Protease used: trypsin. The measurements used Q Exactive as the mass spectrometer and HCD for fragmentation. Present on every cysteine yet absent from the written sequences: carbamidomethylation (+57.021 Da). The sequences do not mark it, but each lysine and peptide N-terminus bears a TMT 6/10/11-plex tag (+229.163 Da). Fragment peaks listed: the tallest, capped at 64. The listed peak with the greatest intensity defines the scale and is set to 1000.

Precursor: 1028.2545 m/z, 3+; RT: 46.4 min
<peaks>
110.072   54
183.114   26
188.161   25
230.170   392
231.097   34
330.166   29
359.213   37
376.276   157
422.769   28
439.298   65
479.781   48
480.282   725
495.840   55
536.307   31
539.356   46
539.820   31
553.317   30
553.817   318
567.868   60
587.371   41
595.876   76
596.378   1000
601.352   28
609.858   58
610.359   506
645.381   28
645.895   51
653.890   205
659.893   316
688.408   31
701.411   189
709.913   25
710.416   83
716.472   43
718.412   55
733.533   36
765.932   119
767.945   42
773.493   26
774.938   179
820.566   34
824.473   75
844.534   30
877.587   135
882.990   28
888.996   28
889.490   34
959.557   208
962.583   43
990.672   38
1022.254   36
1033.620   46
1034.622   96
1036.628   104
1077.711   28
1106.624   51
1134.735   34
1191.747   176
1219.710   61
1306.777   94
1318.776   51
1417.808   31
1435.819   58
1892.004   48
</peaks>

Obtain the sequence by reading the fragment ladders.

The uncharged mass of the precursor at m/z 1028.2545 (3+) is 3081.742 Da.

y series, read from the C-terminus, beginning at water plus a proton (19.018):
y1 376.276: +357.258 = K(+229.16)
y2 733.533: +357.257 = K(+229.16)
y3 820.566: +87.033 = S
y4 877.587: +57.021 = G
y5 990.672: +113.085 = L/I
y6 1077.711: +87.039 = S
y7 1134.735: +57.024 = G
y8 1191.747: +57.012 = G
y9 1306.777: +115.030 = tentatively D
y10 1435.819: +129.042 = E
What remains between the final y ion and the whole peptide (MH+)? 1646.93 = an unread stretch

With a proton (1.007) as the starting point, the b ladder from the N-terminus reads:
b1 359.213: +358.206 = E with the terminal +229.16
b2 716.472: +357.259 = K(+229.16)
b3 773.493: +57.021 = G
b4 844.534: +71.041 = A
b5 959.557: +115.023 = D
b6 1106.624: +147.067 = F
b7 1219.710: +113.086 = L/I
b8 1318.776: +99.066 = V
b? 1892.004: +573.228 = an unread stretch

Joining the ladders at b 1318.776 and y 1435.819: 329.16 = an unread stretch

That gives EKGADFLV(329.16 Da)E(115.030 Da)GGSLGSKK; these steps do not settle the rest. L stands for leucine or isoleucine, which have the same mass.

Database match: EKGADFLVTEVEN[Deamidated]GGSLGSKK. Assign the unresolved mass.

329.16: TEV, 329.159 by calculation
115.030: N[Deamidated], 115.027 by calculation
The whole peptide comes to 3081.737 Da, against 3081.742 measured.

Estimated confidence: 99%
Peak assignments:
596.38: y8^2
480.28: b5^2
610.36: b7^2
230.17: tag ion
553.82: b6^2
659.89: b8^2
959.56: b5
653.89: y9^2
701.41: b9-18^2
774.94: b10^2
1191.75: y8
376.28: y1
877.59: y4
765.93: b10-18^2
1306.78: y9
710.42: b9^2
824.47: b11^2
439.30: y4^2
1219.71: b7
567.87: y7^2
1435.82: y10
495.84: y5^2
718.41: y10^2
1106.62: b6
1318.78: b8
1892.00: b13
539.36: y6^2
716.47: b2
767.95: y11^2
587.37: y8-18^2
990.67: y5
359.21: b1
733.53: y2
1022.25: precursor-18^3
820.57: y3
889.49: b12^2 iso1
1134.74: y7
231.10: int(TE)
1417.81: y10-18
844.53: b4
330.17: int(VTE)
645.38: y9-17^2
422.77: b4^2
601.35: b7-18^2
1077.71: y6
882.99: y13^2
889.00: b12^2
773.49: b3